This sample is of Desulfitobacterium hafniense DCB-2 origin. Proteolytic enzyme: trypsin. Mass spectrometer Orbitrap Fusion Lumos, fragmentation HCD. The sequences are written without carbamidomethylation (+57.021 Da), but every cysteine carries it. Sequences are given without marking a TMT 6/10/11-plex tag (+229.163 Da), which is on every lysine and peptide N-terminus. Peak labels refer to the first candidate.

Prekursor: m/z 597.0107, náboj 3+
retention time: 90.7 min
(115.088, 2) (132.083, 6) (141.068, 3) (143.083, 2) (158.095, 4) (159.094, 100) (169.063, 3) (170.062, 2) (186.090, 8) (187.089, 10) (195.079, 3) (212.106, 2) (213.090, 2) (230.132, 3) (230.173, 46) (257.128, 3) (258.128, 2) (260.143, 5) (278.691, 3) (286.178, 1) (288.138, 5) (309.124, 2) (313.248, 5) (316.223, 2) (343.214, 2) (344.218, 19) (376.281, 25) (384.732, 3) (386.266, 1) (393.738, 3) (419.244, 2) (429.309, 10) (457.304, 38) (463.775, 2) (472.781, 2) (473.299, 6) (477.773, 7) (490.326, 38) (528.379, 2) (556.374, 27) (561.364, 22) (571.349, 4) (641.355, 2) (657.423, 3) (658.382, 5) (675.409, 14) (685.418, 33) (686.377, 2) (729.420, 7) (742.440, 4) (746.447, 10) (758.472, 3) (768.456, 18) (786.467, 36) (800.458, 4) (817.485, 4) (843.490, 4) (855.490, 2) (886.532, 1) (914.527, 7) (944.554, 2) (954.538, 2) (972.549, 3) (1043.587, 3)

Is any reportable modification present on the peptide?
No, none.

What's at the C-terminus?
Lysine, K.

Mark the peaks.
y1 (376.281); y2 (490.326); y3 (561.364); y4 (675.409); y5 (746.447); y6 (817.485); b1 (344.218); b2 (457.304); b3 (556.374); b4 (685.418); b5 (786.467); b6 (972.549); b7 (1043.587); y2-17 (473.299); y4-17 (658.382); y5-17 (729.420); y6-17 (800.458); b5-18 (768.456); b6-18 (954.538); a1 (316.223); a2 (429.309); a3 (528.379); a4 (657.423); a5 (758.472); a6 (944.554); internal AA-28 (115.088); internal AA (143.083); internal AN-28 (158.095); internal AN (186.090); internal WA-28 (230.132); internal AAN (257.128); internal WA (258.128); internal TW-28 (260.143); internal TW (288.138); W immonium (159.094); cleaved tag (230.173)

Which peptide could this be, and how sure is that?
- NIVETWAANANK, 99%